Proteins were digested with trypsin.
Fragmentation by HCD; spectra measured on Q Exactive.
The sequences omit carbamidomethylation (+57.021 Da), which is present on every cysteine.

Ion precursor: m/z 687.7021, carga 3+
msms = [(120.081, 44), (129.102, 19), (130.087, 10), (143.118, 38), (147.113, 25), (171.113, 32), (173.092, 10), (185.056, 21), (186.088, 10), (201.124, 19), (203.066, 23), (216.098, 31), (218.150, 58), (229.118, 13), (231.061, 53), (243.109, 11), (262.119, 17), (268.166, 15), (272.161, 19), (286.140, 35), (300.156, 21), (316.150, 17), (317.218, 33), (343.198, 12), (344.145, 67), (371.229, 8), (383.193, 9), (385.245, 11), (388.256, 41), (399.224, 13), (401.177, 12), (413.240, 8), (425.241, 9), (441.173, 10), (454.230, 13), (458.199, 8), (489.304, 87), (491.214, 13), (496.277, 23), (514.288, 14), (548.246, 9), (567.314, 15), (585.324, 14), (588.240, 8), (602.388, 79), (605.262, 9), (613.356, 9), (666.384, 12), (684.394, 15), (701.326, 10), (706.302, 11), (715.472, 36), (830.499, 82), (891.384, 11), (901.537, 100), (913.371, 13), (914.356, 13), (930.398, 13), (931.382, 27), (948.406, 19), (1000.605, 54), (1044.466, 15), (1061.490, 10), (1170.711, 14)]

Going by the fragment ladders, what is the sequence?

A neutral mass of 2060.084 Da follows from the precursor at m/z 687.7021 with charge 3+.

y series | from C-terminus | start H2O + H+ (19.018):
y1 147.113: +128.095 = K
y2 218.150: +71.037 = A
y3 317.218: +99.068 = V
y4 388.256: +71.038 = A
y5 489.304: +101.048 = T
y6 602.388: +113.084 = L/I
y7 715.472: +113.084 = L/I
y8 830.499: +115.027 = D
y9 901.537: +71.038 = A
y10 1000.605: +99.068 = V
y12 1170.711: +170.106 = tentatively A + V, or G + L/I, order unknown
From the final y ion to the full peptide (MH+): 890.38 = a gap, not read here

b ions: N-terminus first, starting mass one proton (1.007):
b2 231.061: +230.054 = a gap consistent with D + D
b3 344.145: +113.084 = L/I
b4 491.214: +147.069 = F
b5 605.262: +114.048 = N
b6 706.302: +101.040 = T
b8 891.384: +185.082 = tentatively A + N, or G + Q, order unknown
b9 948.406: +57.022 = G
b10 1061.490: +113.084 = L/I

The steps fix {230.054}LFNT{185.082}GLVADLLTAVAK, where a mass stands for residues that they leave open. Each L may be isoleucine.

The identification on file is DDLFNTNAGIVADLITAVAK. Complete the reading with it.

Gap 230.054 -> DD (230.054)
Gap 185.082 -> NA (185.080)
Calculated mass 2060.079 Da; observed 2060.084 Da.

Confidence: almost certain
Assignments: 147.113: y1, 218.150: y2, 317.218: y3, 388.256: y4, 489.304: y5, 602.388: y6, 715.472: y7, 830.499: y8, 901.537: y9, 1000.605: y10, 1170.711: y12, 231.061: b2, 344.145: b3, 491.214: b4, 605.262: b5, 706.302: b6, 891.384: b8, 948.406: b9, 1061.490: b10, 129.102: y1-H2O, 130.087: y1-NH3, 201.124: y2-NH3, 371.229: y4-NH3, 930.398: b9-H2O, 931.382: b9-NH3, 1044.466: b10-NH3, 203.066: a2, 316.150: a3, 143.118: internal-GI-CO, 171.113: internal-GI, 173.092: internal-TA, 186.088: internal-NA, 216.098: internal-NT, 229.118: internal-DL, 243.109: internal-NAG, 262.119: internal-FN, 272.161: internal-TAV, 286.140: internal-VAD, 300.156: internal-ADL, 343.198: internal-TAVA, 385.245: internal-ITAV, 399.224: internal-IVAD, 401.177: internal-NTNA, 413.240: internal-ADLI, 120.081: imm F